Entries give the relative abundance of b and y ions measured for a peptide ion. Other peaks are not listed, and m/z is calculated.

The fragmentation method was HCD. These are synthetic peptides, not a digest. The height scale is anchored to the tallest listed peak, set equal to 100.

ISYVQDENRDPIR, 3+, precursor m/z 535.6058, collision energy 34
175.12;22.00% <y(1)>
201.12;11.00% <b(2)>
385.26;98.00% <y(3)>
385.72;7.00% <y(6)^2>
450.24;16.00% <y(7)^2>
500.28;2.00% <y(4)>
507.75;5.00% <y(8)^2>
571.78;23.00% <y(9)^2>
621.32;26.00% <y(10)^2>
702.85;52.00% <y(11)^2>
746.36;100.00% <y(12)^2>
1317.61;2.00% <b(11)>

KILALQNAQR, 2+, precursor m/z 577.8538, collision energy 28
175.12;10.00% <y(1)>
242.19;11.00% <b(2)>
303.18;4.00% <y(2)>
355.27;9.00% <b(3)>
374.21;4.00% <y(3)>
426.31;5.00% <b(4)>
457.26;5.00% <y(8)^2>
488.26;10.00% <y(4)>
539.39;6.00% <b(5)>
616.32;24.00% <y(5)>
667.45;3.00% <b(6)>
729.40;29.00% <y(6)>
800.44;48.00% <y(7)>
913.52;100.00% <y(8)>
980.59;3.00% <b(9)>
1026.61;27.00% <y(9)>

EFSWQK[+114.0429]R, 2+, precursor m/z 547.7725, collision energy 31
175.12;26.00% <y(1)>
277.12;11.00% <b(2)>
364.15;4.00% <b(3)>
366.20;5.00% <y(4)^2>
409.72;11.00% <y(5)^2>
417.26;34.01% <y(2)>
483.25;6.00% <y(6)^2>
545.32;75.00% <y(3)>
731.39;37.01% <y(4)>
818.43;100.00% <y(5)>
965.50;4.00% <y(6)>

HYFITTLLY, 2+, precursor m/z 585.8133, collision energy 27
182.08;48.00% <y(1)>
295.17;40.99% <y(2)>
301.13;6.00% <b(2)>
382.19;3.00% <b(6)^2>
438.73;4.00% <b(7)^2>
448.20;4.00% <b(3)>
495.28;1.00% <b(8)^2>
561.28;10.00% <b(4)>
662.33;7.00% <b(5)>
763.38;58.98% <b(6)>
876.46;100.00% <b(7)>
989.55;28.00% <b(8)>

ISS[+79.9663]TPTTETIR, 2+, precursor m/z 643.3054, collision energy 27
175.12;3.00% <y(1)>
201.12;17.00% <b(2)>
288.20;2.00% <y(2)>
368.12;3.00% <b(3)>
389.25;6.00% <y(3)>
409.22;37.01% <y(7)^2>
459.75;3.00% <y(8)^2>
469.17;1.00% <b(4)>
518.29;5.00% <y(4)>
619.34;8.00% <y(5)>
720.39;13.00% <y(6)>
817.44;100.00% <y(7)>
918.49;12.00% <y(8)>
1085.49;12.00% <y(9)>
1172.52;5.00% <y(10)>

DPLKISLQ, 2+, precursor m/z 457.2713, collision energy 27
147.08;100.00% <y(1)>
213.09;20.00% <b(2)>
260.16;15.00% <y(2)>
326.17;16.00% <b(3)>
327.69;1.00% <b(6)^2>
347.19;5.00% <y(3)>
351.23;3.00% <y(6)^2>
384.24;4.00% <b(7)^2>
399.76;50.98% <y(7)^2>
454.27;11.00% <b(4)>
460.28;9.00% <y(4)>
567.35;13.00% <b(5)>
588.37;38.99% <y(5)>
654.38;24.00% <b(6)>
701.46;37.99% <y(6)>
767.47;35.01% <b(7)>
798.51;2.00% <y(7)>

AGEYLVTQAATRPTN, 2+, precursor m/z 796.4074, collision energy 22
133.06;4.21% <y(1)>
234.11;1.05% <y(2)>
258.11;6.32% <b(3)>
331.16;100.00% <y(3)>
421.17;11.58% <b(4)>
487.26;31.57% <y(4)>
534.26;30.52% <b(5)>
586.33;2.11% <y(11)^2>
588.31;31.57% <y(5)>
631.33;7.37% <b(12)^2>
633.32;37.89% <b(6)>
659.35;35.79% <y(6)>
667.86;5.26% <y(12)^2>
679.86;2.11% <b(13)^2>
730.38;42.11% <y(7)>
734.37;10.53% <b(7)>
858.44;18.95% <y(8)>
862.43;10.53% <b(8)>
933.47;14.73% <b(9)>
959.49;53.66% <y(9)>
1004.50;10.53% <b(10)>
1058.56;24.21% <y(10)>
1105.55;7.37% <b(11)>
1171.64;7.37% <y(11)>
1261.65;45.26% <b(12)>

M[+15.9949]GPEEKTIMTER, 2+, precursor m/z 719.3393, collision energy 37
175.12;64.99% <y(1)>
205.06;10.00% <b(2)>
302.12;8.00% <b(3)>
304.16;7.00% <y(2)>
405.21;16.00% <y(3)>
431.16;8.00% <b(4)>
536.25;41.99% <y(4)>
617.31;52.00% <y(10)^2>
645.82;16.00% <y(11)^2>
649.33;34.01% <y(5)>
750.38;100.00% <y(6)>
878.48;66.02% <y(7)>
1007.52;58.98% <y(8)>
1136.56;22.00% <y(9)>
1233.61;11.00% <y(10)>
1290.64;14.00% <y(11)>